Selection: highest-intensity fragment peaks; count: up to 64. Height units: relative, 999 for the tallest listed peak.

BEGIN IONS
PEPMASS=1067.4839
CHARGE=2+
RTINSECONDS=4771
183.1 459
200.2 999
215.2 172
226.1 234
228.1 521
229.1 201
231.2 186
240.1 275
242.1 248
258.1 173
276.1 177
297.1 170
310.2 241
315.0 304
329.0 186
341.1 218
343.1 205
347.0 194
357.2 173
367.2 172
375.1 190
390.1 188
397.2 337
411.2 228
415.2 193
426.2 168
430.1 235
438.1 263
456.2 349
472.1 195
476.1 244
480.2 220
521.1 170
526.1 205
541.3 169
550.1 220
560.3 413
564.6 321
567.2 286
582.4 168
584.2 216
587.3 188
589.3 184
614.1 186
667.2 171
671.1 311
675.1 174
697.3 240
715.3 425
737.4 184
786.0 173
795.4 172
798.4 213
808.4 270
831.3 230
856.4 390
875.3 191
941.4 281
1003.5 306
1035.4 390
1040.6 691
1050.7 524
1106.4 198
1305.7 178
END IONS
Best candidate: NLDDGSVEVVAC[+57.0215]GEEGQVEK, 0.90
PTMs: carbamidomethylation on C12; Molecular formula: C86H140N24O37S; Error: +0.0 ppm; Intensity explained: 26%; Source protein: Acylphosphatase (yccX, P0AB66); Precursor neutral mass: 2132.953 Da; Residues the ladder does not order: N1-L2, D4-V10, G13-E15, G16-Q17, E19-K20
Fragment annotation:
276.1: y2
375.1: y3
560.3: y5
875.3: y8
1035.4: y9
1106.4: y10
228.1: b2
343.1: b3
258.1: y2-H2O
357.2: y3-H2O
584.2: b6-H2O
200.2: a2
315.0: a3
430.1: a4

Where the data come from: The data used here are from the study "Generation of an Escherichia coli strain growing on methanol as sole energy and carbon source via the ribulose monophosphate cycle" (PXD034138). The sample originates from Escherichia coli. The digestion used trypsin. Mass spectrometer: Orbitrap Fusion Lumos. Fragment tolerance: 0.5 m/z.